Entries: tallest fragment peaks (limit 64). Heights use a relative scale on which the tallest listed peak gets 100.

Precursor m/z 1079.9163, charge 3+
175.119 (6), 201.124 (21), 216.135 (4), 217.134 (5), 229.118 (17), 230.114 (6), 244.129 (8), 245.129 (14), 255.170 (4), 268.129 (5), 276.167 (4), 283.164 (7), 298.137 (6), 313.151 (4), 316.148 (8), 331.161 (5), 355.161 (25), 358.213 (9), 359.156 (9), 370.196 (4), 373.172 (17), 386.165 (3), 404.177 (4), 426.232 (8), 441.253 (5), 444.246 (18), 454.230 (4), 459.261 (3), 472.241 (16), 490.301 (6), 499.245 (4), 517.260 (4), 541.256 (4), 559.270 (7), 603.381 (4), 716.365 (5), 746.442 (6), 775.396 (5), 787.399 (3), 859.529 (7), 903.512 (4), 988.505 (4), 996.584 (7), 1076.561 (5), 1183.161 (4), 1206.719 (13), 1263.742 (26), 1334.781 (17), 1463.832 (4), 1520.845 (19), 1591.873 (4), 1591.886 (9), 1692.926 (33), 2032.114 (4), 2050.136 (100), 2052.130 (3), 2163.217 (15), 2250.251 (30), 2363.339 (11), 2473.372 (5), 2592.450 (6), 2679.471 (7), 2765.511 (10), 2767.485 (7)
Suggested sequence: DLSGVSSTQISLPFITAGEAGPLHLE[+14.0157]LTLTR
Confidence: 90%
Close rivals: none found
Modifications: methylation on E26; Elemental formula: C144H237N37O47; Monoisotopic mass: 3236.7293 Da; Mass error: -0.7 ppm; Explained intensity: 84%; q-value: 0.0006; Precursor neutral mass: 3236.727 Da; Order not shown by the fragments: D1-L2, T8-Q9, P13-F14, P22-L23, T28-L29
Fragment matches: 175.119 y1, 276.167 y2, 490.301 y4, 603.381 y5, 746.442 y6, 859.529 y7, 996.584 y8, 1206.719 y10, 1263.742 y11, 1334.781 y12, 1463.832 y13, 1520.845 y14, 1591.886 y15, 1692.926 y16, 903.512 y17^2+, 2050.136 y19, 2163.217 y20, 2250.251 y21, 2363.339 y22, 2592.450 y24, 2679.471 y25, 229.118 b2, 316.148 b3, 373.172 b4, 472.241 b5, 559.270 b6, 988.505 b10, 2032.114 y19-18, 2473.372 y23-18, 298.137 b3-18, 355.161 b4-18, 454.230 b5-18, 201.124 a2, 444.246 a5, 217.134 int. PF-28, 230.114 int. TQ, 244.129 int. SGV, 245.129 int. PF, 331.161 int. SGVS, 358.213 int. LPF, 359.156 int. TAGE, 404.177 int. SSTQ, 459.261 int. PFIT

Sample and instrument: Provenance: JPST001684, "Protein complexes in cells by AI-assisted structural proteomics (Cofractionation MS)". Sample from Bacillus subtilis subsp. subtilis str. 168. Conditions of this sample: strain: 168. Enzymatic digestion was performed using trypsin. Measured on Q Exactive.